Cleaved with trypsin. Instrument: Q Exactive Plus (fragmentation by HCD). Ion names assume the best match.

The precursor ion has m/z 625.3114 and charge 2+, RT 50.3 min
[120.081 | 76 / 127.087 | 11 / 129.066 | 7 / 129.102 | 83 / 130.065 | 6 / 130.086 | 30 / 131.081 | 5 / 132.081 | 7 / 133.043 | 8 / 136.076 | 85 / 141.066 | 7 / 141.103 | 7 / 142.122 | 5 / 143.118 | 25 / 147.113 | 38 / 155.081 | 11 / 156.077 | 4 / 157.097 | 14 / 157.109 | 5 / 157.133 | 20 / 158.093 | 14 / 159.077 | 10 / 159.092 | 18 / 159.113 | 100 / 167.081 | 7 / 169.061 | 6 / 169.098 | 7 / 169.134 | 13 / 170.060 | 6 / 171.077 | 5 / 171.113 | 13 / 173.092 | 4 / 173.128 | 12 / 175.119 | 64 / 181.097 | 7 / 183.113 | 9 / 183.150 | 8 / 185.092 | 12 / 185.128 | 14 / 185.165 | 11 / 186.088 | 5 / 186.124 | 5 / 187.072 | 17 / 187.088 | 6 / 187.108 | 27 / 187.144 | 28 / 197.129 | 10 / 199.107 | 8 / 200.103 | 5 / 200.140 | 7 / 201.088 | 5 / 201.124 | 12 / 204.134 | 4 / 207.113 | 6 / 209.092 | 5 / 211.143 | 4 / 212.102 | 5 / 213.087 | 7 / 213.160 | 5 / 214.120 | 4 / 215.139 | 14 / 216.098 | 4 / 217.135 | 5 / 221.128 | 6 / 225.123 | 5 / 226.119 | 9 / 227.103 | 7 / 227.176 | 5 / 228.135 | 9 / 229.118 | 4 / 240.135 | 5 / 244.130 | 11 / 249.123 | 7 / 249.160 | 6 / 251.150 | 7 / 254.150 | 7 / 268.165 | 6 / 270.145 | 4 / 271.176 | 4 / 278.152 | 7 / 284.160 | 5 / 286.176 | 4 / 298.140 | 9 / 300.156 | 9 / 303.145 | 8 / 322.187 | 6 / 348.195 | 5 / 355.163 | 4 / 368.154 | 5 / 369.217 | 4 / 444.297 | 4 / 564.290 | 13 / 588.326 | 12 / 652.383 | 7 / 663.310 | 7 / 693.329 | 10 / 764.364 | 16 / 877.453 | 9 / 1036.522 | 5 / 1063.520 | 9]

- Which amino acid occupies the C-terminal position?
  Arginine (R).

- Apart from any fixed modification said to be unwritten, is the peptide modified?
  No modification to report.

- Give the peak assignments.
  159.113: a2, 120.081: imm. F, 175.119: y1, 187.108: b2, 764.364: y6, 158.093: y1-NH3, 564.290: y4, 244.130: b3, 693.329: y5, 1063.520: y9, 877.453: y7, 226.119: b3-H2O, 300.156: int. GEL, 169.098: b2-H2O, 322.187: y2, 157.109: y1-H2O, 355.163: b4-H2O

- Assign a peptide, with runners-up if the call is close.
  SVGELAENQFR
Chance of being right: 99%

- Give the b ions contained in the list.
  b2 and b3.

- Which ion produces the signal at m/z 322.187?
  The peak at m/z 322.187 is the ion y2, which here means the last 2 residues (FR), charge 1+.